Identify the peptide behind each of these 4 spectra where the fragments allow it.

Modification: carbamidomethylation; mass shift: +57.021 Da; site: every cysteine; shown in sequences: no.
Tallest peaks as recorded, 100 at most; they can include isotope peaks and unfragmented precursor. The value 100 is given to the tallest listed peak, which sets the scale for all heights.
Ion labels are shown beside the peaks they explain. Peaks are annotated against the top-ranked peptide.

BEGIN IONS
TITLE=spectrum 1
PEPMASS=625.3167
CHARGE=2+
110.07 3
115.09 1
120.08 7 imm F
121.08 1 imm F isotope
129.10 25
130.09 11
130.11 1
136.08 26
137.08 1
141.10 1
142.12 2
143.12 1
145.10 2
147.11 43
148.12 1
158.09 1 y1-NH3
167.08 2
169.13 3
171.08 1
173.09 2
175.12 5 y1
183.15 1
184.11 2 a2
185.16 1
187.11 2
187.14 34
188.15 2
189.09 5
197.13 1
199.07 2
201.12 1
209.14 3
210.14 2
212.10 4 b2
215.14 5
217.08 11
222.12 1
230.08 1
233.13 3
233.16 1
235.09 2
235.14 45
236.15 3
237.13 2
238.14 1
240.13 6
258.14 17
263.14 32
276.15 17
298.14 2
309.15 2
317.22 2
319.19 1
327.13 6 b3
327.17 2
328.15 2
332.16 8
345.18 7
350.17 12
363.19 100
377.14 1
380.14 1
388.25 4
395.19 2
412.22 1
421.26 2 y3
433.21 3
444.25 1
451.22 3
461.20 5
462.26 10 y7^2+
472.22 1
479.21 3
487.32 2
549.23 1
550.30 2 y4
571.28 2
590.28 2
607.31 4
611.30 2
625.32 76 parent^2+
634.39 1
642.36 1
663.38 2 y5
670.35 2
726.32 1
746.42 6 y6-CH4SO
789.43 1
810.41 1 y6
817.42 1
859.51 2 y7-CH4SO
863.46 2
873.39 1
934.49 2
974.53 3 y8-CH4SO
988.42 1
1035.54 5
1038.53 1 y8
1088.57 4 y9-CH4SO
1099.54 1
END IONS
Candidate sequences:
#1 PNDIM(+15.99)LEVFR (moderate, 80%)
#2 other (very low, 20%)

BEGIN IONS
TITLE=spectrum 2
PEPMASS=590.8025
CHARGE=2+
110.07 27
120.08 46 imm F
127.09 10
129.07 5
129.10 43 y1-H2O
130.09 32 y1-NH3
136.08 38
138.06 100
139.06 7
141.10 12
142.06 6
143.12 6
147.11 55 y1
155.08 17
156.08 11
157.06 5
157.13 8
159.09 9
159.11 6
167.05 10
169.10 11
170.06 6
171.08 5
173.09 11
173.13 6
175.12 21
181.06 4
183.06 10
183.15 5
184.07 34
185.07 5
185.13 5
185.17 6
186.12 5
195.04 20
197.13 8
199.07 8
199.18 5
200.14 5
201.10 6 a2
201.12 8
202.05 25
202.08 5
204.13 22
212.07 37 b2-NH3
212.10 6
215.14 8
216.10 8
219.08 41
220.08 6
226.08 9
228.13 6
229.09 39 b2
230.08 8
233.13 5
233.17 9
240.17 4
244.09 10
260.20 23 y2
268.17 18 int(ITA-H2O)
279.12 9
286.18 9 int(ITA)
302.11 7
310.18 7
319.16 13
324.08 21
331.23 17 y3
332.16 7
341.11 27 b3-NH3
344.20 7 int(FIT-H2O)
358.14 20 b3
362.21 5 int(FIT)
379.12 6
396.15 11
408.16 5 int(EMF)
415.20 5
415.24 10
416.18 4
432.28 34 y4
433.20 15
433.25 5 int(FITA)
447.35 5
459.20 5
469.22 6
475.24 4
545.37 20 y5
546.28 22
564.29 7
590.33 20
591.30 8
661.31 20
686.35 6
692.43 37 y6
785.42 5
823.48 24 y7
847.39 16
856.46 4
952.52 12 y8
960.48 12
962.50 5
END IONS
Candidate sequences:
#1 NNEMFITAIK (very high, 99%)

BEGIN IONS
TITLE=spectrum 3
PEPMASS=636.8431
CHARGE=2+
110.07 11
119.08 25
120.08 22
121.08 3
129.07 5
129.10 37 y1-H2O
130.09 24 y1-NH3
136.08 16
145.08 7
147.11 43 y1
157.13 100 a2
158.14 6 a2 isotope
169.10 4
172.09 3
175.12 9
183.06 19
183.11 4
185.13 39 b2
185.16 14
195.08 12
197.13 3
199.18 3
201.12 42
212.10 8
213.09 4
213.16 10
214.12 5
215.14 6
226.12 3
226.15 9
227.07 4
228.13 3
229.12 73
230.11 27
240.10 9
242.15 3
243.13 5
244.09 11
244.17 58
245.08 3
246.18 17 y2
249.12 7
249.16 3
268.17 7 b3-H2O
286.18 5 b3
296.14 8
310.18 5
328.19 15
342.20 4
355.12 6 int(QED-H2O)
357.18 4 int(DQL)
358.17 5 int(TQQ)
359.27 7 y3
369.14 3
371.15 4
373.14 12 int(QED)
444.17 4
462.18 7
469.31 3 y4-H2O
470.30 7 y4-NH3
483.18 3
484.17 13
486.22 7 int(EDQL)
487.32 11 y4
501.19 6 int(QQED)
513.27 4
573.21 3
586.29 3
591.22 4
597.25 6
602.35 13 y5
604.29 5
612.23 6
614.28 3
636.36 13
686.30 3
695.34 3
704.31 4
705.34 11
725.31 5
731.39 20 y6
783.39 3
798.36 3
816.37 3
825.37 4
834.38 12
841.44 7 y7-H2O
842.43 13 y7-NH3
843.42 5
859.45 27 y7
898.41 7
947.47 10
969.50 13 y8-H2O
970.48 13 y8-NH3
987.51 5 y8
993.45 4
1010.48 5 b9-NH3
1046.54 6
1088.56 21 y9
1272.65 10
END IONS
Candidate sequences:
#1 AITQQEDQLVK (very high, 99%)

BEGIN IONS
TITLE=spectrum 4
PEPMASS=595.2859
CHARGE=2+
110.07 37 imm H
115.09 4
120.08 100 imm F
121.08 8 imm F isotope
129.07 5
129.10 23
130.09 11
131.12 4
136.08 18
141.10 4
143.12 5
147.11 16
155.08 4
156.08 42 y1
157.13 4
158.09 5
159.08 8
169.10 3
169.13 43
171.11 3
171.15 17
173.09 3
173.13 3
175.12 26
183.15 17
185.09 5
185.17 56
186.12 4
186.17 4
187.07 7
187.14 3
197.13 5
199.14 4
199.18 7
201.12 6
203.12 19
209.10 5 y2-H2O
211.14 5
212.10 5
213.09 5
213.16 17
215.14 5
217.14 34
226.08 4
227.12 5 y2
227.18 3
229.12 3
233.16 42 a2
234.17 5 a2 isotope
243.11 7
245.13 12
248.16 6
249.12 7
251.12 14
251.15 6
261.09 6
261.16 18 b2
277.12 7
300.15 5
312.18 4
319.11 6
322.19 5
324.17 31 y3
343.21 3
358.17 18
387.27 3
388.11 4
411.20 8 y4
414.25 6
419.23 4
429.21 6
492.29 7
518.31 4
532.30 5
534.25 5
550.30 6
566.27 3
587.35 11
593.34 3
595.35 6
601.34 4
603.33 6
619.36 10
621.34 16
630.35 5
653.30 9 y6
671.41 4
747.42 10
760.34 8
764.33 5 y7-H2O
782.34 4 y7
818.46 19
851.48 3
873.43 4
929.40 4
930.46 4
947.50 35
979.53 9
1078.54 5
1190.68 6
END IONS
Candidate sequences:
#1 FLFENQSPAH (high, 95%)

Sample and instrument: The study covers Spodoptera frugiperda and Trichoplusia ni. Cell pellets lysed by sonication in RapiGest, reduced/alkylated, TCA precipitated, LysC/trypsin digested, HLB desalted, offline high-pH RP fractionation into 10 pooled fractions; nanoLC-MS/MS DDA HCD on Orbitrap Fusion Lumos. The sample was digested using trypsin. Charge deconvolution was applied to those fragments whose charge was readable.